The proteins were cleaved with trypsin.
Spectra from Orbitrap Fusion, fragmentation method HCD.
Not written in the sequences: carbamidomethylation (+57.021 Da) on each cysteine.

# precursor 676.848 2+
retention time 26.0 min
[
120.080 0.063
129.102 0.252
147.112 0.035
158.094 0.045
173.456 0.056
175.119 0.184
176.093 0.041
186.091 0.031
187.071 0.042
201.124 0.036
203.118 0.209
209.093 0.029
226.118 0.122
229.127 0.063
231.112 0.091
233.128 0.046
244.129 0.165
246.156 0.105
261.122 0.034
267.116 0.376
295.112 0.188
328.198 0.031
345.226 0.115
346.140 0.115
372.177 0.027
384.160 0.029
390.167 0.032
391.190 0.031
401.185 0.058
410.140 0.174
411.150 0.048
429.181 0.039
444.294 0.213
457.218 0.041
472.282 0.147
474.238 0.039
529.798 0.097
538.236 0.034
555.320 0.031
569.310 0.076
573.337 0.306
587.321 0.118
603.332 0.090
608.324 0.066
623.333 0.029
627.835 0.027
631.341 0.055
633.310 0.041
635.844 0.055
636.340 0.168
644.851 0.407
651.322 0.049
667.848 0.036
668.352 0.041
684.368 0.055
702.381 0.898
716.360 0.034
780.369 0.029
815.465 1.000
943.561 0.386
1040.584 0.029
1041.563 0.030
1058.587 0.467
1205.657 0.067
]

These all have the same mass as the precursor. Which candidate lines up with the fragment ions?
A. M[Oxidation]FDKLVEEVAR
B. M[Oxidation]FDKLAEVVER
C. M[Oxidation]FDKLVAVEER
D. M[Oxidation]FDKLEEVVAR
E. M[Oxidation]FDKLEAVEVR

Answer: D
Looking at matched b and y ions, we get 15 for A, 14 for B, 13 for C, 18 for D and 15 for E.

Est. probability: 0.99
Peak labels:
imm F	120.08
y1-NH3	158.09
y1	175.12
y2-NH3	229.13
b2-CH4SO	231.11
DK internal	244.13
y2	246.16
a2	267.12
b2	295.11
y3-NH3	328.20
y3	345.23
b3-CH4SO	346.14
LEE internal	372.18
b3	410.14
y4	444.29
y8²⁺	472.28
b4-CH4SO	474.24
y9²⁺	529.80
b4	538.24
y5	573.34
b5-CH4SO	587.32
y10²⁺	603.33
b5-H2O	633.31
p-CH4SO²⁺	644.85
b5	651.32
p-H2O²⁺	667.85
p-H2O²⁺ M+1	668.35
y6-H2O	684.37
y6	702.38
b6-CH4SO	716.36
b6	780.37
y7	815.47
y8	943.56
y9-H2O	1040.58
y9-NH3	1041.56
y9	1058.59
y10	1205.66